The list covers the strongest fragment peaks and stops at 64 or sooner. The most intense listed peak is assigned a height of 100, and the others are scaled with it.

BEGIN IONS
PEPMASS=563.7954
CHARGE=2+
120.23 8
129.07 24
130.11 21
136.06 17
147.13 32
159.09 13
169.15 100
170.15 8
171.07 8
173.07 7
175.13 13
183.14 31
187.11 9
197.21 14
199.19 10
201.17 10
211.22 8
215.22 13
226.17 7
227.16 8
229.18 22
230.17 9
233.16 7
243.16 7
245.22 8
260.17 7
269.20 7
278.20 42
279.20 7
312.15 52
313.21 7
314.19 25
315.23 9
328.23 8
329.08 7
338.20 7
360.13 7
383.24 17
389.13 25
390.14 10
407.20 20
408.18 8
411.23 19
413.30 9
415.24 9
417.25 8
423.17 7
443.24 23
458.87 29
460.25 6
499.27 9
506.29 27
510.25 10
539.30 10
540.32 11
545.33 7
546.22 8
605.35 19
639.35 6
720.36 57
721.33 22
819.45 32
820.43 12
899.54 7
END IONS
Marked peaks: {"129.07": "y1-H2O", "147.13": "y1", "183.14": "a2", "211.22": "b2", "260.17": "y2-H2O", "278.20": "y2", "389.13": "y3-H2O or b4-H2O", "407.20": "y3 or b4", "458.87": "y8++", "506.29": "y4", "605.35": "y5", "720.36": "y6", "721.33": "y6 M+1", "819.45": "y7", "820.43": "y7 M+1", "899.54": "y8-NH3"}
Hits: {"(-17.03)-QVPVDVVEMK": "99%"}
Molecular formula: C50H83N11O16S
Theoretical neutral mass: 1125.5740 Da
Backbone bonds with an ion: 7 of 9
Observed mass: 1125.576 Da

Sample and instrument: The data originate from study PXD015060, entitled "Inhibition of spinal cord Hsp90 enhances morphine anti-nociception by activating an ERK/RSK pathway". Species: Mus musculus. Recorded for this sample: material: spinal cord lysate; extract: SDS-PAGE gel slice, in-gel trypsin digest. Which instrument? Orbitrap Fusion Lumos. Expect fragment mass errors of up to 0.5 m/z.